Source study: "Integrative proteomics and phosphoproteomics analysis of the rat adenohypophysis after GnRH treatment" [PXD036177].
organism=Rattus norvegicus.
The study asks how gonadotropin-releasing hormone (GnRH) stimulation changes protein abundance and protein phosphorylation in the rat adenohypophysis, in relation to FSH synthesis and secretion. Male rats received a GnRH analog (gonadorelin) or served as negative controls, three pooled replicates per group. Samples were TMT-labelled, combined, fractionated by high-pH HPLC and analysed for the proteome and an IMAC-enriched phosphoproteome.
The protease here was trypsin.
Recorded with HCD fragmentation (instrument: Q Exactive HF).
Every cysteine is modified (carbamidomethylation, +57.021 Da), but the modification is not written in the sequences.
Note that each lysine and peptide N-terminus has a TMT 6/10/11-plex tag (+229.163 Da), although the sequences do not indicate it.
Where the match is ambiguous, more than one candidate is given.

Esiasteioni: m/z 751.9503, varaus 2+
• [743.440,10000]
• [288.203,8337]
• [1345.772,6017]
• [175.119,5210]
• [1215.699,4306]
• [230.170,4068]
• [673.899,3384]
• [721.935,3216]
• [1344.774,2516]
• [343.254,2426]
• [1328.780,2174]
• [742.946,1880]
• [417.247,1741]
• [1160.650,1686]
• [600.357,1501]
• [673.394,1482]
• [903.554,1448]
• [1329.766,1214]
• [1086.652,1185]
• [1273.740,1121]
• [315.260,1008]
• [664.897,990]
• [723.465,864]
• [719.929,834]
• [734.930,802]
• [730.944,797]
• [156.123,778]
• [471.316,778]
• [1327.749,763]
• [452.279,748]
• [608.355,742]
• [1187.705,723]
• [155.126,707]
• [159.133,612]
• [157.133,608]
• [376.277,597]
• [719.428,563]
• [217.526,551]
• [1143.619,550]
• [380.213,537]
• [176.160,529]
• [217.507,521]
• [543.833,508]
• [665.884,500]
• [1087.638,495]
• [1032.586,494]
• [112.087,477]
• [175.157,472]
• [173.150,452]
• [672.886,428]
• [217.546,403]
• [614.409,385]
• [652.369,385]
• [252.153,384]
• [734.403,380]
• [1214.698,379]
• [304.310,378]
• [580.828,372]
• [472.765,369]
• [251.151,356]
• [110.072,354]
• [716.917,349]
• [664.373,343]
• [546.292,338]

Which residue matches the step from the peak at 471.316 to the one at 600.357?
The peaks are 129.041 apart, matching glutamate (E) with residue mass 129.043.

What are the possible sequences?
{"LQEKEELR": "near certain, 99%"}

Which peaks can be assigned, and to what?
parent-NH3++ at 743.440 | y2 at 288.203 | y1 at 175.119 | b6 at 1215.699 | intact tag at 230.170 | b1 at 343.254 | b7 at 1328.780 | parent-H2O++ at 742.946 | y3 at 417.247 | y7 at 1160.650 | b3 at 600.357 | y5 at 903.554 | b5 at 1086.652 | a1 at 315.260 | b7++ at 664.897 | b2 at 471.316 | y5++ at 452.279 | b6++ at 608.355 | a6 at 1187.705 | y7-NH3 at 1143.619 | b5++ at 543.833 | y6 at 1032.586 | immonium R-NH3 at 112.087 | y7++ at 580.828 | y4 at 546.292

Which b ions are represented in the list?
b1, b2, b3, b5, b6 and b7.

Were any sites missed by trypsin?
It contains 1, located after K4.

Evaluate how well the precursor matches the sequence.
-0.6 ppm, based on a calculated m/z of 751.9508.

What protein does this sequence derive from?
Lamin-B1 (Lmnb1, P70615), residues 30 to 37; the same sequence is also encoded elsewhere (other genes: 2).